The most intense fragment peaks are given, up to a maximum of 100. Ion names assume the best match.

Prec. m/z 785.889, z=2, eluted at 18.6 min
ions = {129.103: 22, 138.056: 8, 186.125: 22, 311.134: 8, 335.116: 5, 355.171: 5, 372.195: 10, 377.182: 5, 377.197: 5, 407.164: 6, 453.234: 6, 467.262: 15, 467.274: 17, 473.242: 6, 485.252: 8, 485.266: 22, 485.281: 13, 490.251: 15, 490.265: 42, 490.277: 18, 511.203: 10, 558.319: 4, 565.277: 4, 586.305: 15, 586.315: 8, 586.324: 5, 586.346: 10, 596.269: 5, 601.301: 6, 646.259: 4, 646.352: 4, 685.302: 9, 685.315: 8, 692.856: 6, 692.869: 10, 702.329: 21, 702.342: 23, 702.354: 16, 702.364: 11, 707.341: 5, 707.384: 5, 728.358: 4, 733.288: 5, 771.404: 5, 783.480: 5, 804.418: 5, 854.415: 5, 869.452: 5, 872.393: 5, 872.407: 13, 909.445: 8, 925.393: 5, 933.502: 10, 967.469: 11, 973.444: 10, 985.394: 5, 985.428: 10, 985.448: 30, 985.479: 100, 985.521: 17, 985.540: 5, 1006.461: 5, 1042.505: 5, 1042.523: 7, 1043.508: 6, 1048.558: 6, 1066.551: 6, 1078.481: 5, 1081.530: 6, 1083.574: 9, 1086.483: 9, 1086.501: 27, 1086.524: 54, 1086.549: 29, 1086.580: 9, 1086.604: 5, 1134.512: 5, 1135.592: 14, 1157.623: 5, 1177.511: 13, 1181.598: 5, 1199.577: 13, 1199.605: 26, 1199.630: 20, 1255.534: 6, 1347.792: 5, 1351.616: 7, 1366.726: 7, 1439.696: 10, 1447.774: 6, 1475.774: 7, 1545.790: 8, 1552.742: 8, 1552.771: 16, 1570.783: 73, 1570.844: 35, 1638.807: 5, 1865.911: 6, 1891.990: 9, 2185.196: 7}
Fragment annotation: b4 = 372.195, b5-H2O = 467.262, y4-NH3 = 473.242, b5 = 485.266, y4 = 490.265, b6 = 586.324, y6-NH3 = 685.315, y12²⁺ = 692.869, y6 = 702.342, b8 = 869.452, y8-H2O = 967.469, y8 = 985.479, b10 = 1081.530, y9 = 1086.524, y10-H2O = 1181.598, y10 = 1199.605, y12-H2O = 1366.726, b13 = 1439.696, precursor = 1570.783
Peptide: ADGKITPWPDSRDL (0.90)
Theoretical neutral mass: 1569.7787 Da
Cleavages seen: 7 of 13
Species: Homo sapiens
Neutral mass: 1569.763 Da

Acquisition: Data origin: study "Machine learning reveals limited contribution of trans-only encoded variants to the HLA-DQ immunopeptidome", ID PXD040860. The specimen is from Homo sapiens. Sample details: run type: fraction series; strain: IHW09084; material: HLA-homozygous B lymphoblastoid cells; medium: RPMI with 15% fetal bovine serum and sodium pyruvate; extract: HLA-DQ-bound peptides (SPVL3 antibody affinity eluate); fraction: RP-HPLC fraction 21. Which protease was used? None; the peptides were measured undigested. The instrument in this experiment was TripleTOF 5600.